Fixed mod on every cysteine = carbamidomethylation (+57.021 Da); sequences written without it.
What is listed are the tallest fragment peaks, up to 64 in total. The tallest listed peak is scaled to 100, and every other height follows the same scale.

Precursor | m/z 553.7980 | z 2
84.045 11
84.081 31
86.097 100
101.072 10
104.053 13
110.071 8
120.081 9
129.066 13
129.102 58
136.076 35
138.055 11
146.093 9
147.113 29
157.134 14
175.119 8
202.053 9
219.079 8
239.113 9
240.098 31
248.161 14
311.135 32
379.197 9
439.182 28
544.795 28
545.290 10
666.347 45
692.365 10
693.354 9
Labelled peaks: y1 147.113 | y2 248.161 | y3 379.197 | y6 666.347 | y1-H2O 129.102 | b2-H2O 239.113 | b2-NH3 240.098 | b3-NH3 311.135 | a1 101.072 | parent-H2O^2 544.795 | parent-NH3^2 545.290 | internal SM 219.079 | Imm-Q-NH3 84.045 | Imm-K-NH3 84.081 | Imm-L/I 86.097 | Imm-M 104.053
Call: QQAIISSMTK (very likely)
Calculated mass: 1105.5801 Da
Precursor mass error: +1.2 ppm
Backbone bonds with an ion: 4 of 9
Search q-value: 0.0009
Protein: Signal recognition particle protein (srp, A0A0H3CCF4)
Residues: 377-386
Precursor neutral mass: 1105.581 Da

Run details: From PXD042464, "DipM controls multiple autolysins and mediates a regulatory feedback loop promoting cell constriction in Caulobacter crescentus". Organism of origin: Caulobacter vibrioides. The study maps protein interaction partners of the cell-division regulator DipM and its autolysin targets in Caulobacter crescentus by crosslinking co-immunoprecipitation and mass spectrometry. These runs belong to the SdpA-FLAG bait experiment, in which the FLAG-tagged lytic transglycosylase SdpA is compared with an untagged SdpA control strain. Recorded for this sample: strain: NA1000 derivative; material: cells; extract: anti-FLAG co-immunoprecipitation after formaldehyde crosslinking. Peptides were produced with trypsin as the protease. Instrument: Q Exactive Plus; fragmentation: HCD.